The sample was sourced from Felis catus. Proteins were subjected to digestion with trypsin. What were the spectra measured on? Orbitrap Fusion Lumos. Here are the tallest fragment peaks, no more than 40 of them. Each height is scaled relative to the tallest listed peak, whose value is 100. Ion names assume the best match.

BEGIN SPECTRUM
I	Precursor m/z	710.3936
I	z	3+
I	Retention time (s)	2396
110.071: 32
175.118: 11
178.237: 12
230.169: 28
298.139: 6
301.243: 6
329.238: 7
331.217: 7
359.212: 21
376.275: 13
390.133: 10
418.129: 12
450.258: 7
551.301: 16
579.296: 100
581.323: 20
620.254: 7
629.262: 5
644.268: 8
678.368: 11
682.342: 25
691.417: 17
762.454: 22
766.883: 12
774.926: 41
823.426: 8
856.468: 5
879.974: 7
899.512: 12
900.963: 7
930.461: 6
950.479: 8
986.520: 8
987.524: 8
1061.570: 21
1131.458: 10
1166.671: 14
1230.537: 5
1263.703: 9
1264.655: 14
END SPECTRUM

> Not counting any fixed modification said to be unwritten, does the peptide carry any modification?
Yes, it carries a TMT 6/10/11-plex tag on the N-terminus.

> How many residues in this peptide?
A total of 17 residues.

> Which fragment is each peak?
175.118 -> y1 +R; 1263.703 -> y12; 774.926 -> y14^2+ +ER; 900.963 -> y16^2+ +HD; 329.238 -> b1 +[TMT6plex]-V; 581.323 -> b3 +HD; 766.883 -> b12^2+; 823.426 -> b13^2+ +L; 879.974 -> b14^2+ +L; 301.243 -> a1; 298.139 -> int(PEA); 110.071 -> imm H; 230.169 -> whole tag

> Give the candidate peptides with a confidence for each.
[TMT6plex]-VHDERPEASGPQLLPVR
Conf.: high, 99%

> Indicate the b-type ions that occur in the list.
b1, b3, b12, b13 and b14.

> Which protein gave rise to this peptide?
NAD kinase 2, mitochondrial (NADK2, A0ABI7YD83), residues 257 to 273.

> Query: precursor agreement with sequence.
The computed m/z is 710.3937; the error is therefore -0.1 ppm.

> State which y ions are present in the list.
y1, y12, y14 and y16.